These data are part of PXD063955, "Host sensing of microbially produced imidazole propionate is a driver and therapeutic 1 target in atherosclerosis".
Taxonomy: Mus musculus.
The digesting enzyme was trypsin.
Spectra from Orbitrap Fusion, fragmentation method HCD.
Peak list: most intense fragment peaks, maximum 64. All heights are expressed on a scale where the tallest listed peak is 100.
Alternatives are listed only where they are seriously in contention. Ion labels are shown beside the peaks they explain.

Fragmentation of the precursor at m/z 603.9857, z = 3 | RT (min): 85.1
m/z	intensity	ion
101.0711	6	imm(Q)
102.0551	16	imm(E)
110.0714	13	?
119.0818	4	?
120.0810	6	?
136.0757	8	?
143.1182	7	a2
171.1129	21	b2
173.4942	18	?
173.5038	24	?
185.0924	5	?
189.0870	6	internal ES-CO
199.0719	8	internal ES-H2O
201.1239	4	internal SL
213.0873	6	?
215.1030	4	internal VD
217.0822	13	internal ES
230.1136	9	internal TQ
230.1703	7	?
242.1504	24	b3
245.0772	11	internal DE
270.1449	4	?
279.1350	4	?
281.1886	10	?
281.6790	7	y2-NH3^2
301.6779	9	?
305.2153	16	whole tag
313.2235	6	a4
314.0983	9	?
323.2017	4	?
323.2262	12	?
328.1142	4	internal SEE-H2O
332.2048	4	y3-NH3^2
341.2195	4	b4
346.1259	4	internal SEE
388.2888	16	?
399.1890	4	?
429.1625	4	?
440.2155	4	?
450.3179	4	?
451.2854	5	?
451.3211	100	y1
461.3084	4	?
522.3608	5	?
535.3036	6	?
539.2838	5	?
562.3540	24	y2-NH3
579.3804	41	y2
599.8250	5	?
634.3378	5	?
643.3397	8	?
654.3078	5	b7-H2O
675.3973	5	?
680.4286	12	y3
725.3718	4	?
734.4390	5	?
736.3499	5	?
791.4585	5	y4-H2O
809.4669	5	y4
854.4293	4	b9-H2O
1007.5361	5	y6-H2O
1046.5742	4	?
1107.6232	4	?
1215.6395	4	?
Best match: LGAVDESLSEETQK[TMTpro] (0.99)
Modifications: a TMTpro tag on K14 | Molecular formula: C70[13C]7H129N17[15N]2O30 | Bond coverage: 7 of 13 | Protein: ERO1-like protein alpha (Ero1a, Q8R180) | Location: 136-149 | Order taken from the database: L1-G2, D5-E10